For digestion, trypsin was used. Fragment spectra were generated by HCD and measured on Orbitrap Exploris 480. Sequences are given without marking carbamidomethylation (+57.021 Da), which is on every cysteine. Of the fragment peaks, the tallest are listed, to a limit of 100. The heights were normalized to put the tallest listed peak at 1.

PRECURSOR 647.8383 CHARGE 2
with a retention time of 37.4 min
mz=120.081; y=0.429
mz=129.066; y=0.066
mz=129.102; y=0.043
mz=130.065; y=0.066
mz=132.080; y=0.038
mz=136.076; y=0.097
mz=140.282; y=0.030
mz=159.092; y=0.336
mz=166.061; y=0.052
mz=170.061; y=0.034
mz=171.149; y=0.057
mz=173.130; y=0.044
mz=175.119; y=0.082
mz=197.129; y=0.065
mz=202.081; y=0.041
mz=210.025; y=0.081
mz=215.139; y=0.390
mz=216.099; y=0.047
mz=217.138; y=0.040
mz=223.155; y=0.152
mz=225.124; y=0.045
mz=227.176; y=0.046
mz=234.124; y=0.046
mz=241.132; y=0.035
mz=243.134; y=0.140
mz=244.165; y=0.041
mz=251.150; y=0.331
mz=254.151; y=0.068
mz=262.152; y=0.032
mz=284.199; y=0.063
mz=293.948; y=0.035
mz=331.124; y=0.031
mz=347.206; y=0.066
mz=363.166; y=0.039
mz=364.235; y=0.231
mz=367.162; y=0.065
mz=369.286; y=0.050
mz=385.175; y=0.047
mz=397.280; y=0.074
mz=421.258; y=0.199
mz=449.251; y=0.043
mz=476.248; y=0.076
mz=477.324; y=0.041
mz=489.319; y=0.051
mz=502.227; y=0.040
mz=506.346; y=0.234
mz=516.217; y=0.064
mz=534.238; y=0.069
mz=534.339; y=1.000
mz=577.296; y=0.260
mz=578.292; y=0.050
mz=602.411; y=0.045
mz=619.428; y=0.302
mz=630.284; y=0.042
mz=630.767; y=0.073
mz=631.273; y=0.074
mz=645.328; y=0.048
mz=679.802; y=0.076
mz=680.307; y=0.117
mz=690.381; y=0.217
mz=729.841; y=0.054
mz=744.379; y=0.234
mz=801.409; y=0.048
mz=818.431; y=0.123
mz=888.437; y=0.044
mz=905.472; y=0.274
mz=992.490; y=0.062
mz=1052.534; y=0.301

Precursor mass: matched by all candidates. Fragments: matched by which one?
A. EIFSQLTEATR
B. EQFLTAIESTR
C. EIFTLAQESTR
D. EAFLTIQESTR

A

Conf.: 99%
Labelled peaks:
120.081	Imm-F
215.139	a2
1052.534	y9
905.472	y8
577.296	y5
690.381	y6
243.134	b2
175.119	y1
476.248	y4
347.206	y3
801.409	b7-H2O
225.124	b2-H2O
888.437	y8-NH3
363.166	int. FSQ